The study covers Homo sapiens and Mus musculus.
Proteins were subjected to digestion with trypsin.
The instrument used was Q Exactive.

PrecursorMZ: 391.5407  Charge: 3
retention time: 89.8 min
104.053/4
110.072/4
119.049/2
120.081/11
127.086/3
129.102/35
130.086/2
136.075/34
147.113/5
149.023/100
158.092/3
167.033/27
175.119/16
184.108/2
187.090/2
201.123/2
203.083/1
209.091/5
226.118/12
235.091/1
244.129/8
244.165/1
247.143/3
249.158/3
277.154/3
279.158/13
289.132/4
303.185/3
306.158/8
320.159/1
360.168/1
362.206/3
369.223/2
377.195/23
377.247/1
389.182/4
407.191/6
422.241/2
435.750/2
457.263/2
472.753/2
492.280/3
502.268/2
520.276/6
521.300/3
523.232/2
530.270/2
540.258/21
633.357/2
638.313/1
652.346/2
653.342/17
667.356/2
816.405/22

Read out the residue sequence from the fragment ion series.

The precursor m/z of 391.5407 at charge 3+ translates to a neutral mass of 1171.600 Da.

We read the y series from the C-terminus, starting from water plus a proton (19.018):
y1 175.119: +156.101 = R
y2 306.158: +131.039 = M
y3 377.195: +71.037 = A
y4 540.258: +163.063 = Y
y5 653.342: +113.084 = L/I
y6 816.405: +163.063 = Y
From the last y ion to the whole peptide (MH+): 356.20 = an open gap

b series read N-terminus first; origin at a proton (1.007):
b? 520.276: +519.269 = an open gap
b? 633.357: +113.081 = L/I

Together the steps give <356.20>YLYAMR, with each open stretch written as its mass. Mass does not tell L from I, so L stands for either.

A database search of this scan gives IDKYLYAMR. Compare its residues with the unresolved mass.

- IDK: calculated 356.206, observed 356.20
The whole peptide comes to 1171.606 Da, against 1171.600 measured.

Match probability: 0.99
Ions assigned: 175.12 y1, 306.16 y2, 377.20 y3, 540.26 y4, 653.34 y5, 816.41 y6, 472.75 y7^2+, 530.27 y8^2+, 520.28 b4, 633.36 b5, 158.09 y1-NH3, 289.13 y2-NH3, 360.17 y3-NH3, 523.23 y4-NH3, 502.27 b4-H2O, 201.12 a2, 492.28 a4, 407.19 internal DKY, 104.05 M immonium, 136.08 Y immonium